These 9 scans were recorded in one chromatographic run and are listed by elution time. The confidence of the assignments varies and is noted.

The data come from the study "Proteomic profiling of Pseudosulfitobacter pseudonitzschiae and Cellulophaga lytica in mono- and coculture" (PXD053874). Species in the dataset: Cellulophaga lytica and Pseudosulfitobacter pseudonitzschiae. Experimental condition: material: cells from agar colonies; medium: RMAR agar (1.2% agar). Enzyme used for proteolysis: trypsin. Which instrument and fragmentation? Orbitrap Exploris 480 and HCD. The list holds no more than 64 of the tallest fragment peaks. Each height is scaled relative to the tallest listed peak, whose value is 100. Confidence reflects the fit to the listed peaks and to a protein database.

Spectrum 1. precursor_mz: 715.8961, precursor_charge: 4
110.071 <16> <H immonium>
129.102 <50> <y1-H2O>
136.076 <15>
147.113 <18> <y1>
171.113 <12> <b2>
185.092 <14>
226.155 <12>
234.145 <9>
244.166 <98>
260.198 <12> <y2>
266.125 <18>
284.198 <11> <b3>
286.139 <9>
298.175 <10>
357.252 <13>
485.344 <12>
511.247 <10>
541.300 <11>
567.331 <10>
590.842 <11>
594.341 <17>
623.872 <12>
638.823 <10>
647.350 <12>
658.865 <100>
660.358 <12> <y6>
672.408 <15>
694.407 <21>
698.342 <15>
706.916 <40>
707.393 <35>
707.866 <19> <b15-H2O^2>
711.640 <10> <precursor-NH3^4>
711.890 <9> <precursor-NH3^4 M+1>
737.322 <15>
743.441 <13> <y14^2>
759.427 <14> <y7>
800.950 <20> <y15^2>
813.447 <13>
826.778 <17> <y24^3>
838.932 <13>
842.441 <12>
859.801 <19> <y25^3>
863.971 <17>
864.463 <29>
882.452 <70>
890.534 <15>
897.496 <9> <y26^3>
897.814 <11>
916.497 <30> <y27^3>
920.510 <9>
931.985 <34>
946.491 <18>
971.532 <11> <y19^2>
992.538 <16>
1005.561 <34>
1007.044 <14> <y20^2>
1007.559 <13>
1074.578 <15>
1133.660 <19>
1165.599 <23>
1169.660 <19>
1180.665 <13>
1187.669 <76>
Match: LGLVNDHVANGGLDGSKVNLKVGN[Deamidated]VELK, probability 85%; alternatively something else, probability 15%
Chemical formula: C124H210N36O41 | Precursor mass error: +3.4 ppm | Intensity explained: 24% | Source protein: 4Fe-4S ferredoxin iron-sulfur binding domain-containing protein (Celly_1857, F0RCI3)

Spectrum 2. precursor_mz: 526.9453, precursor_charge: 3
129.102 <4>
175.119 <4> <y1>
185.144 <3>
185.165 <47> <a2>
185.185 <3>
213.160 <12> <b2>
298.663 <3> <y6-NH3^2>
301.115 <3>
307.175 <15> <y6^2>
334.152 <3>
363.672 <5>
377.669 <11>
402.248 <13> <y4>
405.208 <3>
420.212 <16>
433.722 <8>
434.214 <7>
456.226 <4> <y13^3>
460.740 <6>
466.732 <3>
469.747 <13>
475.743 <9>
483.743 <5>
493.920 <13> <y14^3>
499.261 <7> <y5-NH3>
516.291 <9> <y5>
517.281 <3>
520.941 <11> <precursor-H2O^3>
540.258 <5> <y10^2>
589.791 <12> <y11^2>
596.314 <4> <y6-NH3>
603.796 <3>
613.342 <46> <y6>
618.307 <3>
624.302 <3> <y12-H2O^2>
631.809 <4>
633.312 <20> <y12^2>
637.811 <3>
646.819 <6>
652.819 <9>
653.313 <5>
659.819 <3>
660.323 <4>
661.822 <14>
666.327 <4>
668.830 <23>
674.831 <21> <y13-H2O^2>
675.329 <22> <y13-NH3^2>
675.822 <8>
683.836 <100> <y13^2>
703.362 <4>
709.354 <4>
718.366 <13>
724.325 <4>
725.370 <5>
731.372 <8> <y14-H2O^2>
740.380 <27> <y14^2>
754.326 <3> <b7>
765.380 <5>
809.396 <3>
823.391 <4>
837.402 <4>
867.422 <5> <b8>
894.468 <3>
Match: VITSVESIVPNGLGR plus a calcium ion in place of two protons (+37.947 Da), site not determined, probability 90%
Source protein: DUF4177 domain-containing protein (Celly_1987, F0RDP8)

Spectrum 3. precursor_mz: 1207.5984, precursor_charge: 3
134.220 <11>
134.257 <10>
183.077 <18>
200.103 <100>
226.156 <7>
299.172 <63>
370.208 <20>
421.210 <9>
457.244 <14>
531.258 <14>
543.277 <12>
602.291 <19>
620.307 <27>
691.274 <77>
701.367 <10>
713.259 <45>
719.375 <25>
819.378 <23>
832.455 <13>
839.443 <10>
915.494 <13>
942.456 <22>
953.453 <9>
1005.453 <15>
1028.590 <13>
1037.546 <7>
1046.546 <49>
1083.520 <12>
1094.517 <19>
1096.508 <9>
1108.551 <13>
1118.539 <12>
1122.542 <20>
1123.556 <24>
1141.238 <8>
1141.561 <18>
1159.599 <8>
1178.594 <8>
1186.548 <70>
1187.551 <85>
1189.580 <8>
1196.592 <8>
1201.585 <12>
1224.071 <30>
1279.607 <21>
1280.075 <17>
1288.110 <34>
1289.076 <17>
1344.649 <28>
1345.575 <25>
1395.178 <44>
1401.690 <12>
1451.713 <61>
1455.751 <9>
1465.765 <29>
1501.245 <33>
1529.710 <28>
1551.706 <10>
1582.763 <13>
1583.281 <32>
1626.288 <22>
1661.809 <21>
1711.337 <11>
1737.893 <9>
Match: not identified

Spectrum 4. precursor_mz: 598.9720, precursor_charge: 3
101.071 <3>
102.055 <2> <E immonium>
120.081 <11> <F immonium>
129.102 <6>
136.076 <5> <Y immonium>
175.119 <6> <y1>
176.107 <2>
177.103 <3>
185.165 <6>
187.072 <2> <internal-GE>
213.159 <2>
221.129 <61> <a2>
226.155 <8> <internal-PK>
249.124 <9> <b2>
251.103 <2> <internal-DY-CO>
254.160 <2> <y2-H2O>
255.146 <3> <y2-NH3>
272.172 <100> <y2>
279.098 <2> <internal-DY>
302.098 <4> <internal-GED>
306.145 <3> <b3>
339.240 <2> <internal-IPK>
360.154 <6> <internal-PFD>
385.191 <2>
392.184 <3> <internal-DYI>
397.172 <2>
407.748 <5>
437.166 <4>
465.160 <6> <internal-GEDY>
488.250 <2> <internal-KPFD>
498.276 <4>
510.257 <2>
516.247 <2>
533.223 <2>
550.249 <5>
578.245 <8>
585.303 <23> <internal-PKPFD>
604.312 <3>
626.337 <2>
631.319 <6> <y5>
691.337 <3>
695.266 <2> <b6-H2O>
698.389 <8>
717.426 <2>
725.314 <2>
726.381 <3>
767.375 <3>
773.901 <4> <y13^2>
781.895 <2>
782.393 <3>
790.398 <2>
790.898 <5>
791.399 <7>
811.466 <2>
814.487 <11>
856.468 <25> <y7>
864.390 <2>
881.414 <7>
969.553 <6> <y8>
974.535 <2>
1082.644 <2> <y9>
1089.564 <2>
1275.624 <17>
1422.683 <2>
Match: TFGEDYIIPKPFDPR, probability 90%
Chemical formula: C85H123N19O24 | Precursor mass error: -2.6 ppm | Intensity explained: 67% | Source protein: Malic protein NAD-binding protein (Celly_1875, F0RCK1) | Peptide ends: one end was not made by the enzyme

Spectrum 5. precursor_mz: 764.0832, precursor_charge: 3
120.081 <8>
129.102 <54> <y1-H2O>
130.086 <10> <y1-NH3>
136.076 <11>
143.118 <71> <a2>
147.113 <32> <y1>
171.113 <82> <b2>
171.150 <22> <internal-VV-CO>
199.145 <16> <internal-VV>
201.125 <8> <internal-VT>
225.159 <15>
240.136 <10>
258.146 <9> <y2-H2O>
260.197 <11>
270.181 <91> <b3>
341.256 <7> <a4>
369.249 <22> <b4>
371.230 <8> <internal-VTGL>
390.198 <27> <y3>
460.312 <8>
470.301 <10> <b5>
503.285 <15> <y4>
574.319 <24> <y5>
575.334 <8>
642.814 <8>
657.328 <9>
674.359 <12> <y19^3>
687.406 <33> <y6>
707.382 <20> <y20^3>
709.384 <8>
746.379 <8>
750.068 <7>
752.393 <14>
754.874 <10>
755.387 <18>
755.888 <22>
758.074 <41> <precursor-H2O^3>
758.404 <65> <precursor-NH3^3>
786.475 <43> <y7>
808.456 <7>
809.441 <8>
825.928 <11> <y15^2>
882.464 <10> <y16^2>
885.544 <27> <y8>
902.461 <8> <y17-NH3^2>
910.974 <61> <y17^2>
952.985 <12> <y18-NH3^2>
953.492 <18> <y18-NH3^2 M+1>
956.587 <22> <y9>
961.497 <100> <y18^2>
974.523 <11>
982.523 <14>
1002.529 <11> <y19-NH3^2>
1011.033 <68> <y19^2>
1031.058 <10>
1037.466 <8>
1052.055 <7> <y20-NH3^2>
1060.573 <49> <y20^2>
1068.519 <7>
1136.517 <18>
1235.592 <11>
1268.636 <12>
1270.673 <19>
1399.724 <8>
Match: AVVVTGLDDKDAQAVVLAINEK with a sodium ion in place of a proton (+21.982 Da); the site is not settled, probability 90%
Source protein: 4Fe-4S ferredoxin iron-sulfur binding domain-containing protein (Celly_1857, F0RCI3)

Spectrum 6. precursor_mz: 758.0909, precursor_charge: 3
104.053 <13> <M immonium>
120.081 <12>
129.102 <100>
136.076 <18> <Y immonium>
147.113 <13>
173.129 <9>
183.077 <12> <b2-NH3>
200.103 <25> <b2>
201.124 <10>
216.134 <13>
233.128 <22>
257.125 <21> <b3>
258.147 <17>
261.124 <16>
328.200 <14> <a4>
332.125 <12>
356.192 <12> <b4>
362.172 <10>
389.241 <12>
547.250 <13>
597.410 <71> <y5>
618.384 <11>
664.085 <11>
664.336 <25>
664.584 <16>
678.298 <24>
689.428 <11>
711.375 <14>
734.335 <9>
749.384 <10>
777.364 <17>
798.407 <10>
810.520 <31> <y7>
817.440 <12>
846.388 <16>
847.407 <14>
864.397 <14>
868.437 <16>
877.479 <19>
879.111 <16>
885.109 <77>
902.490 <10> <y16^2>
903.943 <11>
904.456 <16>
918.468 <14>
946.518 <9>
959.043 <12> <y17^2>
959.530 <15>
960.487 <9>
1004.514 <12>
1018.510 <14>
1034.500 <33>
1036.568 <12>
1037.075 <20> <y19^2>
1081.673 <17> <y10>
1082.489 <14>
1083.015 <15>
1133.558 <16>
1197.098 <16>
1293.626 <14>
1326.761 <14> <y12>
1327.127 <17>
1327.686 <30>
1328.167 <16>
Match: AQGVIDAYKNMGTINVPIIVR, probability 90%
Chemical formula: C101H170N28O29S | Precursor mass error: +4.4 ppm | Intensity explained: 25% | Source protein: Succinate--CoA ligase [ADP-forming] subunit beta (sucC, F0RFX9) | Peptide ends: one end was not made by the enzyme

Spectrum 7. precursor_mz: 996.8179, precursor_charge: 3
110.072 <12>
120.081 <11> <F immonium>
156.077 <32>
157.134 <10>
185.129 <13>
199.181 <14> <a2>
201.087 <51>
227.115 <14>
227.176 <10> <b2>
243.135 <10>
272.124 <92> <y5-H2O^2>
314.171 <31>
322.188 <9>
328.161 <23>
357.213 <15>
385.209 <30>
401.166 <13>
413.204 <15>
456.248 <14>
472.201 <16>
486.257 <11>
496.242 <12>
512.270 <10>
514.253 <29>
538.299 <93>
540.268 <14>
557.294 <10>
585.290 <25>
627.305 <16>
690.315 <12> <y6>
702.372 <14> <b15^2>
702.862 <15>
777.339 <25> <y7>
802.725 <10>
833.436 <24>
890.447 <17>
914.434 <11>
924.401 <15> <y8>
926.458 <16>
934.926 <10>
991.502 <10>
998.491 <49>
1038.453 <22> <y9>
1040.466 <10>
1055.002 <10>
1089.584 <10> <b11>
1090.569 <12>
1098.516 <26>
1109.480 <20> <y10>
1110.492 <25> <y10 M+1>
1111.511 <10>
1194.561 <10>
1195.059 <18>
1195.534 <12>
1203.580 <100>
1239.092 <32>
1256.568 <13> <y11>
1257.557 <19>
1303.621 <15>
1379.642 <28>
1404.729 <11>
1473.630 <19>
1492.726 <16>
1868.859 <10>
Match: ILTGSGDKAFVAGADISEFANFSEEEGAR, probability 90%
Chemical formula: C130H198N34O47 | Precursor mass error: +5.7 ppm | Intensity explained: 21% | Source protein: Enoyl-CoA hydratase (Celly_1624, F0RAA4) | Peptide ends: one end was not made by the enzyme

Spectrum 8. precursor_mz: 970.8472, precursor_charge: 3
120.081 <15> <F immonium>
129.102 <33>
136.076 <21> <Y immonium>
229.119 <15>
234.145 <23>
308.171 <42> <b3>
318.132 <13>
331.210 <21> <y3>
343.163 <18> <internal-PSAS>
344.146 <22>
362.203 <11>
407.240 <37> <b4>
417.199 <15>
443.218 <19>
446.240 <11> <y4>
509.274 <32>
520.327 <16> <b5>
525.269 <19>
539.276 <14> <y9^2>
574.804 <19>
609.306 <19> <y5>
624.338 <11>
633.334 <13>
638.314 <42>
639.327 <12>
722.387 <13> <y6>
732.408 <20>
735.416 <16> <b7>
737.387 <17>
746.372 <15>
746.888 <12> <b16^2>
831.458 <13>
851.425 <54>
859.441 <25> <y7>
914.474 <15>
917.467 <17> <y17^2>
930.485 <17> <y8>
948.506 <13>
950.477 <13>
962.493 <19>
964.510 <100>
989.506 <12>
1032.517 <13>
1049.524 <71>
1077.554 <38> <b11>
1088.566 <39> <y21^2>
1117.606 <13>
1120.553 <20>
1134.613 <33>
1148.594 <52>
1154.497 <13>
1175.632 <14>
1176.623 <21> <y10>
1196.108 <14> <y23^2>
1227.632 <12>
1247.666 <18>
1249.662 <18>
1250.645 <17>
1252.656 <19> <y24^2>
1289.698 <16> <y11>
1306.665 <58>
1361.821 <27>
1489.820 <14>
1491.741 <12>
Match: GLHVINTPSASSASVAELVFAHLYN[Deamidated]GVR, probability 98%
Chemical formula: C130H204N36O40 | Precursor mass error: +5.6 ppm | Intensity explained: 32% | Source protein: Phosphoglycerate dehydrogenase (Celly_2991, F0RCS6)

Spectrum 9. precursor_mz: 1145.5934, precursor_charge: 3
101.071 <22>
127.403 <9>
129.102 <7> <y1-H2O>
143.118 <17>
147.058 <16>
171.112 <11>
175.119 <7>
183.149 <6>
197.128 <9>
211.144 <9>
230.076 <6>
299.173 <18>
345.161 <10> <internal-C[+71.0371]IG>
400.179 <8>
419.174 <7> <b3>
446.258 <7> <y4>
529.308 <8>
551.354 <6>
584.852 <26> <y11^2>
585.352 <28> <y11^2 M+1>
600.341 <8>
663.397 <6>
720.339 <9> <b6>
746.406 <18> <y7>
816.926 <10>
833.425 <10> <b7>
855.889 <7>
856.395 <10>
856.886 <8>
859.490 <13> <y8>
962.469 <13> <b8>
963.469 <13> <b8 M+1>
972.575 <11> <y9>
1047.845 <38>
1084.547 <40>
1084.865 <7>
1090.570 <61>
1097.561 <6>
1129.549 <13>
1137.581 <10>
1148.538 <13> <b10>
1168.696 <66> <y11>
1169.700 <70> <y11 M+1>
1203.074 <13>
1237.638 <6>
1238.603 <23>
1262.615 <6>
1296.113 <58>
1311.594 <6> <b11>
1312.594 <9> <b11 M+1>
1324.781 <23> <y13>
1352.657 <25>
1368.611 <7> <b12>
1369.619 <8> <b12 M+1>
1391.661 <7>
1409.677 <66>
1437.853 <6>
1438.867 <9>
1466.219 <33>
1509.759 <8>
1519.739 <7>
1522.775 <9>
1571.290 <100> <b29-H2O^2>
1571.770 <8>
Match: FPC[+71.0371]STLLEGEYGLNDLC[+71.0371]IGVPVILGKDGIEK, probability 90%
Source protein: Malate dehydrogenase (mdh, F0RGC3)